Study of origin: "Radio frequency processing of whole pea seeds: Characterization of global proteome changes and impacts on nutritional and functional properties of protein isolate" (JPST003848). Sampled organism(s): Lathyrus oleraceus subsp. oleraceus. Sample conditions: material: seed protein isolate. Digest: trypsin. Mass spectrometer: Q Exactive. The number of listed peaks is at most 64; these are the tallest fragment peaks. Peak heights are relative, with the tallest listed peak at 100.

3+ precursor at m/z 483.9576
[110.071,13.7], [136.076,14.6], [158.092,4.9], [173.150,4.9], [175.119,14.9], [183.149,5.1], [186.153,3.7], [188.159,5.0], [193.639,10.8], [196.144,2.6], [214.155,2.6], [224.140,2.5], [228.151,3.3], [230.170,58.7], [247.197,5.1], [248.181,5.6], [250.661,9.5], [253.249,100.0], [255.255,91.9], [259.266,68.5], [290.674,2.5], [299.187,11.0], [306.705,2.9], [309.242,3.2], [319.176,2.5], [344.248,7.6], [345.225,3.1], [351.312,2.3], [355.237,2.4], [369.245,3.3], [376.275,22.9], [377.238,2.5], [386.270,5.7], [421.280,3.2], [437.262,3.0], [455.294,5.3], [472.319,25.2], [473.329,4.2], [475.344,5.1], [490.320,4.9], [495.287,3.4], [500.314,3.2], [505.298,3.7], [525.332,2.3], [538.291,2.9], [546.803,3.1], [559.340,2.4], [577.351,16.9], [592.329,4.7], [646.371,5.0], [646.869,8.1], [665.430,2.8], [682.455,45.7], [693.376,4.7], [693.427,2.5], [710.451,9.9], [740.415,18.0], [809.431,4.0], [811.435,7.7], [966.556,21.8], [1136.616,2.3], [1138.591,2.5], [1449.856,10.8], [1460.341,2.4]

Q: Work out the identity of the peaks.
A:
Imm-Y: 136.076
b1++: 193.639
whole tag: 230.170
b2++: 250.661
b3-NH3++: 290.674
b3++: 299.187
y1: 376.275
b1: 386.270
b5++: 437.262
a2: 472.319
y2: 490.320
b2: 500.314
y3-H2O: 559.340
y3: 577.351
a4: 682.455
b4-NH3: 693.427
b4: 710.451
y4: 740.415
prec: 1449.856

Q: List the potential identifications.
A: [+229.1629]-RNPIYSNK[+229.1629] 99%

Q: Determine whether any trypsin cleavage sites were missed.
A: Missed cleavages: 1; C-terminal to R1.